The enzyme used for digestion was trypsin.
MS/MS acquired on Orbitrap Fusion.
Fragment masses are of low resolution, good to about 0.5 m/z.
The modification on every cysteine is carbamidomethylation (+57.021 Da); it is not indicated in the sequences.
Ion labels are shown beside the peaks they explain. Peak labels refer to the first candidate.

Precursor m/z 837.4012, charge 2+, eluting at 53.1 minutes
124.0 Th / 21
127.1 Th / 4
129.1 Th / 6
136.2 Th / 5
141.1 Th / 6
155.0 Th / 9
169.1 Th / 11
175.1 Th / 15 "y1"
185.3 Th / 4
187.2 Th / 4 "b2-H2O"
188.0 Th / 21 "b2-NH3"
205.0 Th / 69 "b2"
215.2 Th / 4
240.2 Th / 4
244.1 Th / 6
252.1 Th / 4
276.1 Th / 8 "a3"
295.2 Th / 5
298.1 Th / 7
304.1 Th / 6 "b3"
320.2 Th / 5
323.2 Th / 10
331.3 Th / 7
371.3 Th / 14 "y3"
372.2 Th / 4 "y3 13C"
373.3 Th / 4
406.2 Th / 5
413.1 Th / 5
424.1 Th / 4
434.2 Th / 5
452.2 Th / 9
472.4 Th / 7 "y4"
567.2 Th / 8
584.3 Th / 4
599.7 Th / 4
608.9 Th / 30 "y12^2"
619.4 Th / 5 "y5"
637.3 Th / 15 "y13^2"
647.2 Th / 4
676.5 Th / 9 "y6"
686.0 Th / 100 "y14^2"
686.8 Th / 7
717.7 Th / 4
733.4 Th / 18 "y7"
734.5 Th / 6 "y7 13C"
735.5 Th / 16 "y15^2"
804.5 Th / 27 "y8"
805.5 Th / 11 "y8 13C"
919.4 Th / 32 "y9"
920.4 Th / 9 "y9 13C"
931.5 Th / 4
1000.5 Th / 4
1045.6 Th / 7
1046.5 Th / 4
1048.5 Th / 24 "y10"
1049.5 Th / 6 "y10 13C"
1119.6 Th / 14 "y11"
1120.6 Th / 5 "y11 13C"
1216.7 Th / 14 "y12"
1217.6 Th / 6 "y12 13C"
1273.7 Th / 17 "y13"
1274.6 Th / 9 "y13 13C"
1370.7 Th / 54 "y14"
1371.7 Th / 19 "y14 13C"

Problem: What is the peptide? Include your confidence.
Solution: GM[Oxidation]VPGPAEDAGGFTPVR, 99%

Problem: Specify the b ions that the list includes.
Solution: b2 and b3.

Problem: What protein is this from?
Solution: Prephenate dehydratase (pheA, A0R643), residues 25 to 41.

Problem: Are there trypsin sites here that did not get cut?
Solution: There are none.